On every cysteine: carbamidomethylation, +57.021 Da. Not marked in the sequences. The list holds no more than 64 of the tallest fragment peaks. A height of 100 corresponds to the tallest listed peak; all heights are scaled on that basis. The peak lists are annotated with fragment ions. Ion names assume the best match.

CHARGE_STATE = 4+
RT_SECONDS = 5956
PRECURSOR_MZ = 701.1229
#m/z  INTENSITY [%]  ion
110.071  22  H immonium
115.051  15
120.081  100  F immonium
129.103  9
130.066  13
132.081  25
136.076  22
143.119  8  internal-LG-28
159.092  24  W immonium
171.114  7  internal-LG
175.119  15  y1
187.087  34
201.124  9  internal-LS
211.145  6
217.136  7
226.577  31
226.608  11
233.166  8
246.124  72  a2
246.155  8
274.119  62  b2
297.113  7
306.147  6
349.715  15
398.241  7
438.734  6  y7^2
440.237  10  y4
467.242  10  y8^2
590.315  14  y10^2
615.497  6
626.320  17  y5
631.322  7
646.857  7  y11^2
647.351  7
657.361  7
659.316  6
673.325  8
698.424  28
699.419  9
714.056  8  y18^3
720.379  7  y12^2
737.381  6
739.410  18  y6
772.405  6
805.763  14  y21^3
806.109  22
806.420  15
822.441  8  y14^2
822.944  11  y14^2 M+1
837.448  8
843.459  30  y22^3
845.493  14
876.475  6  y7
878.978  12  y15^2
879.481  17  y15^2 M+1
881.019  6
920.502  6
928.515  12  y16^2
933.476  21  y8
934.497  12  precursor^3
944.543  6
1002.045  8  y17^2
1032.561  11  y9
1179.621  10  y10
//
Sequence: SWLSTSHFVLGFFLFVGHLWHAGR
Reliability: 0.99
Close rivals: none close
Backbone bonds with an ion: 17 of 23 | Taxon: Arabidopsis thaliana | Neutral mass: 2800.462 Da

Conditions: Origin (species): Arabidopsis thaliana. The study asks how state transitions affect thylakoid protein turnover in Arabidopsis. In vivo 15N labelling was used to measure turnover rates in wild type Col-0 and in stn7-1 and tap38-1 knockout mutants, which are locked in State I and State II respectively. Only two wild-type runs, at labelling time points T0 and T1, are present here. Protease used: trypsin. The measurements used Orbitrap Exploris 240 as the mass spectrometer and HCD for fragmentation.